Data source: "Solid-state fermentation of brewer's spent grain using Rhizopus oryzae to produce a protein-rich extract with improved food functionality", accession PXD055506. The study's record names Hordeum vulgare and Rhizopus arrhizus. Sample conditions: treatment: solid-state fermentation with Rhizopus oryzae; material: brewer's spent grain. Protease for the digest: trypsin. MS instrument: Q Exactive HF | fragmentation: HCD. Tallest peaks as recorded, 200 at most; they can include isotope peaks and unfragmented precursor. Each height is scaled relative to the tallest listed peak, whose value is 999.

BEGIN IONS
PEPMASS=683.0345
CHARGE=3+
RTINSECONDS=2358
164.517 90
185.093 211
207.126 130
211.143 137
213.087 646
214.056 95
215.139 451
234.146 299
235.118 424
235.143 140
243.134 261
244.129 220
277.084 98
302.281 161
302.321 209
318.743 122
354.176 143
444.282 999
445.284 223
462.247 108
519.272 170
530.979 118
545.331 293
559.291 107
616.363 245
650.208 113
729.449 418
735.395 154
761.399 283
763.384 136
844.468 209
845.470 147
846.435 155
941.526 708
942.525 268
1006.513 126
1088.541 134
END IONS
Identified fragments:
- internal PD-CO, 185.093
- internal PH-CO, 207.126
- internal PL, 211.143
- internal PD, 213.087
- a2+, 215.139
- y2+, 234.146
- internal PH, 235.118
- b2+, 243.134
- y4+, 444.282
- y4+ iso1, 445.284
- internal PHIN, 462.247
- y5+, 545.331
- y6+, 616.363
- y7+, 729.449
- b7+, 761.399
- y8+, 844.468
- y8+ iso1, 845.470
- y9+, 941.526
- y9+ iso1, 942.525
- b10-H2O+, 1088.541
Suggested sequence: LEPHINGPFTPDLATPLSK
How sure: firm, 98%
PTMs: none | Chemical formula: C94H147N23O28 | Error: +1.5 ppm | Intensity explained: 74% | Bonds covered: 9 of 18 | Observed mass: 2046.082 Da | Residues the ladder does not order: L1-E2, P3-G7, P8-T10, P16-L17, S18-K19